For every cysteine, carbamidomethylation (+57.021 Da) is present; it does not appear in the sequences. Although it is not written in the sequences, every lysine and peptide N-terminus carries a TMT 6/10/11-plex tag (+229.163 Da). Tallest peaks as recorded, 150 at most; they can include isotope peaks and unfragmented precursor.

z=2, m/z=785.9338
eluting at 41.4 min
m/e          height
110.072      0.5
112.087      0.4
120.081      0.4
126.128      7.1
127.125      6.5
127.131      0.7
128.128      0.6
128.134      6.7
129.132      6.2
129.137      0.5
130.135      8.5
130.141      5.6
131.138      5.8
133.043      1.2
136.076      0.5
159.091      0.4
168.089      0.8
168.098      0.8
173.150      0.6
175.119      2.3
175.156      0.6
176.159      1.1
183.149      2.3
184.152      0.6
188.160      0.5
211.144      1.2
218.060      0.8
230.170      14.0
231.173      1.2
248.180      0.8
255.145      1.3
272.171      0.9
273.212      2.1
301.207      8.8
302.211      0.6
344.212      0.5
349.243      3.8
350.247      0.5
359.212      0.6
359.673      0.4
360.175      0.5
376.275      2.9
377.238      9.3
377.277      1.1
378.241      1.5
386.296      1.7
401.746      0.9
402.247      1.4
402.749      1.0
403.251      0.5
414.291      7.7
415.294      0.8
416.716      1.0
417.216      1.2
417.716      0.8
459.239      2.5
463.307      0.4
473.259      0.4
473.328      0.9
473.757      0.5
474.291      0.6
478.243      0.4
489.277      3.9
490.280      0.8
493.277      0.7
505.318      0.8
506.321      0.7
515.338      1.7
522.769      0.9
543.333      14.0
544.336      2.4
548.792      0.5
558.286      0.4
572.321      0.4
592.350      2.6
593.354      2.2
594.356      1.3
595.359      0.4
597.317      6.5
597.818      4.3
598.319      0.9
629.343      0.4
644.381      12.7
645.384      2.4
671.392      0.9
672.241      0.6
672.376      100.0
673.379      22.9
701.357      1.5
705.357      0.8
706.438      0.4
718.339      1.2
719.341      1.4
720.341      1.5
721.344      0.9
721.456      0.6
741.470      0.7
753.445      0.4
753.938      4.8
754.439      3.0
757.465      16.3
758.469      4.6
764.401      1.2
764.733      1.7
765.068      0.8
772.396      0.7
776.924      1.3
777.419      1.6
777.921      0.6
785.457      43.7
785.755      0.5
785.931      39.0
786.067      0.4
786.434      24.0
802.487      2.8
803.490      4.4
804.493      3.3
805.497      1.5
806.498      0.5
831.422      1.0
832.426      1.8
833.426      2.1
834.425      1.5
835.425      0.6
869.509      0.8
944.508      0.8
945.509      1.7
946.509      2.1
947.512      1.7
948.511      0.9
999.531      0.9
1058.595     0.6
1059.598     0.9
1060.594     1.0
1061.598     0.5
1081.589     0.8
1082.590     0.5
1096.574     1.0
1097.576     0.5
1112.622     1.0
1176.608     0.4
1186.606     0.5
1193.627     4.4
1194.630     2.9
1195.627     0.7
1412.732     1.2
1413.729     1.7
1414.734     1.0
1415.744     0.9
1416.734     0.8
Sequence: NDLGGTWAAALPR (low, 60%) or FPPNLAPDISNR via the M+1 peak (very low, 10%)
More than one peptide fits the precursor and some of the fragments.
Neutral mass: 1569.853 Da
Fragment ions for the leading candidate:
- y1, 175.119
- y2, 272.171
- y10, 999.531
- y11, 1112.622
- b1, 344.212
- b2, 459.239
- b3, 572.321
- b4, 629.343
- b10, 1186.606
- y2-17, 255.145
- precursor-18^2+, 776.924
- precursor-17^2+, 777.419
- precursor^2+, 785.931
- imm R-17, 112.087
- imm W, 159.091
- cleaved tag, 230.170
- reporter ion, 126.128
- reporter ion, 127.125
- reporter ion, 127.131
- reporter ion, 128.128
- reporter ion, 128.134
- reporter ion, 129.132
- reporter ion, 129.137
- reporter ion, 130.135
- reporter ion, 130.141
- reporter ion, 131.138
- cleaved tag iso1, 231.173
- precursor-17^2+ iso1, 777.921
- precursor^2+ iso1, 786.434

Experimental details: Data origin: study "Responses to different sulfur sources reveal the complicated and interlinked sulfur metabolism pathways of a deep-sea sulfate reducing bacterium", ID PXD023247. The sample derives from Oceanidesulfovibrio marinus. Experimental condition: run type: fraction series; strain: CS1; material: cells. Proteins were cut into peptides with trypsin. Note that the data were acquired on Q Exactive Plus with HCD fragmentation.